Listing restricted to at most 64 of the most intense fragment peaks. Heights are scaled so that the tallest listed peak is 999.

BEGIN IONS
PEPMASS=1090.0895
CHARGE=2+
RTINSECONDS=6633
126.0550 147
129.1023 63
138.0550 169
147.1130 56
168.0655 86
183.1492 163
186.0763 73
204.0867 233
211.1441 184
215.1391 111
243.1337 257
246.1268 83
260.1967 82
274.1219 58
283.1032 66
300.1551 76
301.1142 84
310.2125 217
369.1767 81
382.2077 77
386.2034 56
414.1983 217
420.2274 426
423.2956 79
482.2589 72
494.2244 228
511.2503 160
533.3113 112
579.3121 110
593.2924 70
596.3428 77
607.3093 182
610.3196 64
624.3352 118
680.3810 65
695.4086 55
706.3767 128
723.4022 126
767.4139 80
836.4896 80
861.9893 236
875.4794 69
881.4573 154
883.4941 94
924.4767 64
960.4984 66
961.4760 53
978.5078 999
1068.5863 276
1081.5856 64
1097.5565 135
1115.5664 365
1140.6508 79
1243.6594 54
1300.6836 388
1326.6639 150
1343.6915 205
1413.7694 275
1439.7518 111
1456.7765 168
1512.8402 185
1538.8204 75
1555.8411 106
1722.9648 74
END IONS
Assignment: LEGNPIVLGK(+43.01)HPNSFIC(+57.02)LK
Probability: 80%
Other possibilities: n/a
Observed mass: 2178.164 Da
Fragment ions: 978.5078 -> y(8); 420.2274 -> y(3); 1115.5664 -> y(9); 243.1337 -> b(2); 494.2244 -> b(5)-17; 310.2125 -> PIV internal; 414.1983 -> b(4); 1343.6915 -> y(11); 211.1441 -> PI internal; 607.3093 -> b(6)-17; 1456.7765 -> y(12); 183.1492 -> PI-28 internal; 511.2503 -> b(5); 881.4573 -> y(7); 1326.6639 -> y(11)-17; 1097.5565 -> y(9)-18; 706.3767 -> b(7)-17; 723.4022 -> b(7); 624.3352 -> b(6); 533.3113 -> y(4); 215.1391 -> a(2); 1439.7518 -> y(12)-17; 1555.8411 -> y(13); 883.4941 -> y(15)^2+; 301.1142 -> EGN internal; 246.1268 -> IC(+57.02)-28 internal; 260.1967 -> y(2); 836.4896 -> b(8); 767.4139 -> y(6); 423.2956 -> PIVL internal; 596.3428 -> a(6); 382.2077 -> GNPI internal; 300.1551 -> b(3); 1538.8204 -> y(13)-17; 960.4984 -> b(17)^2+; 283.1032 -> EGN-18 internal; 680.3810 -> y(5); 1081.5856 -> precursor-17^2+; 129.1023 -> y(1)-18; 274.1219 -> IC(+57.02) internal; 386.2034 -> a(4); 147.1130 -> y(1); 695.4086 -> a(7); 961.4760 -> y(8)-17

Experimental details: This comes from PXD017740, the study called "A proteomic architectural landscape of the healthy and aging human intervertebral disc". The material is from Homo sapiens. Spatial proteomics of human lumbar intervertebral discs from a young and an aged cadaver, sampling 11 locations (outer and inner annulus fibrosus, nucleus pulposus and transition zone) across three disc levels to build a reference proteome and describe age-related changes. Sample details: material: intervertebral disc; extract: 4M guanidine hydrochloride extract, tryptic peptides; fraction: high pH reversed-phase fraction 2. The peptides come from proteins digested with trypsin. Spectra were acquired by HCD fragmentation; the instrument was Orbitrap Fusion Lumos.